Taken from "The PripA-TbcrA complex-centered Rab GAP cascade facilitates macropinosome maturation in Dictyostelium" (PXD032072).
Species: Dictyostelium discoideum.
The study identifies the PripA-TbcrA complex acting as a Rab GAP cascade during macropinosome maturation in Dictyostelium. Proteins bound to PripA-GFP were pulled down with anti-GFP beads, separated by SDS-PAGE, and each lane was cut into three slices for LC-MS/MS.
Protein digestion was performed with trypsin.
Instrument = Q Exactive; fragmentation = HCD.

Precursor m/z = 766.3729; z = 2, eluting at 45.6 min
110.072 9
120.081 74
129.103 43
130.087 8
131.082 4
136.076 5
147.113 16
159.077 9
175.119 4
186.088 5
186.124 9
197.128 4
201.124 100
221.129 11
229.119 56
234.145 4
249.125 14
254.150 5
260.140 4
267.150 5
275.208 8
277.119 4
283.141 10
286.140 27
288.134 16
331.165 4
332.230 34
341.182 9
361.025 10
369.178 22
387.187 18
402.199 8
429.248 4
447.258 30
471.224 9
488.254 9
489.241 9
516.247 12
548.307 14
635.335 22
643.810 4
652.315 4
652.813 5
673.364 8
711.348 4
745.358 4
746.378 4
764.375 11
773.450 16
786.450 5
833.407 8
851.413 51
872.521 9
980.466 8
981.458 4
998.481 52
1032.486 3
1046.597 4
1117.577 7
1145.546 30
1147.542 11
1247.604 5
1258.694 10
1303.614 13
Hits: {"DLGTFFSESTN[Deamidated]GKK": 0.99}
Mods: deamidation on N11 | Formula: C67H102N16O25 | Theoretical neutral mass: 1530.7202 Da | Cleavages seen: 12 of 13 | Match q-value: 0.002 | Protein match: Tubulin alpha chain (tubA, P32255) | Taxon: Dictyostelium discoideum | Observed mass: 1530.731 Da
Assignments: immonium F 120.081; y1-H2O 129.103; y1-NH3 130.087; internal GT-CO 131.082; y1 147.113; internal GT 159.077; internal GK 186.124; a2 201.124; internal TF-CO 221.129; b2 229.119; internal TF 249.125; y2 275.208; b3 286.140; y3 332.230; b4-H2O 369.178; b4 387.187; internal TN[Deamidated]GK 402.199; y4-H2O 429.248; y4 447.258; b5-H2O 516.247; y5 548.307; y6 635.335; y12^2 652.315; y12^2 13C 652.813; y7-H2O 746.378; y7 764.375; y8-H2O 833.407; y8 851.413; y9-H2O 980.466; y9-NH3 981.458; y9 998.481; y10 1145.546; y12 1303.614